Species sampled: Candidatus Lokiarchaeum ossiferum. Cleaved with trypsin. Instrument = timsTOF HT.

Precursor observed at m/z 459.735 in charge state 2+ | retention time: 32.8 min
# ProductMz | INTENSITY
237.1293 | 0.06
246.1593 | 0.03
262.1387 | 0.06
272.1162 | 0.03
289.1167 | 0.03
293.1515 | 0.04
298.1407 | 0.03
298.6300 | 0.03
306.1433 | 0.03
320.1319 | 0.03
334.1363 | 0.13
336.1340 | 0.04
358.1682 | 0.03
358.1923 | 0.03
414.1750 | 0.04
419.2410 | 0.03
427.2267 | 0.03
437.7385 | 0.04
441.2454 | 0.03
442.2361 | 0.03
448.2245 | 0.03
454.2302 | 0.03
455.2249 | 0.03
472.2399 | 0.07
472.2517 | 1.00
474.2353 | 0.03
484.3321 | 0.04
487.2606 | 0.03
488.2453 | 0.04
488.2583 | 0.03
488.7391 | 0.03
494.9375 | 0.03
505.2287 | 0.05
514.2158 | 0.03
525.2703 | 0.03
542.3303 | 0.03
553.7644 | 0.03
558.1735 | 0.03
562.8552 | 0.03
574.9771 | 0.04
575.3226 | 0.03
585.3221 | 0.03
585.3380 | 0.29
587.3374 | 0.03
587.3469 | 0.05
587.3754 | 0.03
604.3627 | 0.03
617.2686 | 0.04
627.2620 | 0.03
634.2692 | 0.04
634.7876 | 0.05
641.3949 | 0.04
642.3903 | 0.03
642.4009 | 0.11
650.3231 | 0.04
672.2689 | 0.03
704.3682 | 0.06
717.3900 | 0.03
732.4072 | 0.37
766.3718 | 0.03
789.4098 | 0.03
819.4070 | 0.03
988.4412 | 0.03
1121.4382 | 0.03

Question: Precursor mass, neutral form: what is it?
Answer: 917.455 Da. Working: subtract the proton mass 1.00728 from the m/z, then multiply by 2.

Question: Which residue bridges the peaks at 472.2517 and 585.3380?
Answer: The spacing comes out at 113.0863. That corresponds to leucine or isoleucine (L/I), residue mass 113.0841.

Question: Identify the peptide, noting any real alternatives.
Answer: DAFIPEAR, probability 95%

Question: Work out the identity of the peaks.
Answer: y_2 246.1593 | y_4 472.2517 | y_5 585.3380 | y_6 732.4072 | b_3 334.1363 | y_3-NH3 358.1682 | y_4-NH3 455.2249 | y_6-NH3++ 358.1923 | a_3 306.1433 | int. PEA 298.1407 | int. FIPE 487.2606